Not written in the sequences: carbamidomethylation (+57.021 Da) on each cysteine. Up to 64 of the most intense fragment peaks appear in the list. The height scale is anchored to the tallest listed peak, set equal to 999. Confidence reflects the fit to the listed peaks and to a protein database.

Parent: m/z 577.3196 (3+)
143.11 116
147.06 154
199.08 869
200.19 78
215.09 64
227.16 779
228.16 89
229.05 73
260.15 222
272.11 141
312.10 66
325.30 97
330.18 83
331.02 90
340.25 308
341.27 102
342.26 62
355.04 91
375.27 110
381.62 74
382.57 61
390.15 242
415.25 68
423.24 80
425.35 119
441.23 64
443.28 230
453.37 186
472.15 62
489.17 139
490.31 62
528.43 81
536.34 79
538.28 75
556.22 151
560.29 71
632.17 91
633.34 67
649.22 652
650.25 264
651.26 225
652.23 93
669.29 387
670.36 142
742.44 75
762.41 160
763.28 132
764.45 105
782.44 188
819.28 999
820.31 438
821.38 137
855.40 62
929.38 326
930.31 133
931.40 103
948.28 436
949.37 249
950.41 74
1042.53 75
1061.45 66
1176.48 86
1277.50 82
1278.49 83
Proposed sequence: LIILTDIEGLCNDIK
Match confidence: very strong
Modified residues: only the fixed ones; Chemical formula: C76H132N18O25S; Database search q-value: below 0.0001; Organism: Filifactor alocis; Measured neutral mass: 1728.937 Da; Order not shown by the fragments: none
Peaks accounted for:
- y_1, 147.06
- y_2, 260.15
- y_3, 375.27
- y_4, 489.17
- y_5, 649.22
- y_5^2, 325.30
- y_6, 762.41
- y_6^2, 381.62
- y_7, 819.28
- y_8, 948.28
- y_9, 1061.45
- y_10, 1176.48
- y_11, 1277.50
- b_2, 227.16
- b_3, 340.25
- b_4, 453.37
- b_7, 782.44
- y_4-NH3, 472.15
- y_5-NH3, 632.17
- b_5-H2O, 536.34
- a_2, 199.08
- b_6 or b_12-H2O^2, 669.29
- y_4 M+1, 490.31
- y_5 M+1, 650.25
- y_7 M+1, 820.31
- y_8 M+1, 949.37

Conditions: This one is from Filifactor alocis. Digestion was done with trypsin. How were the spectra acquired? On Orbitrap Fusion, using HCD. The fragment scans are low resolution (about ±0.5 m/z).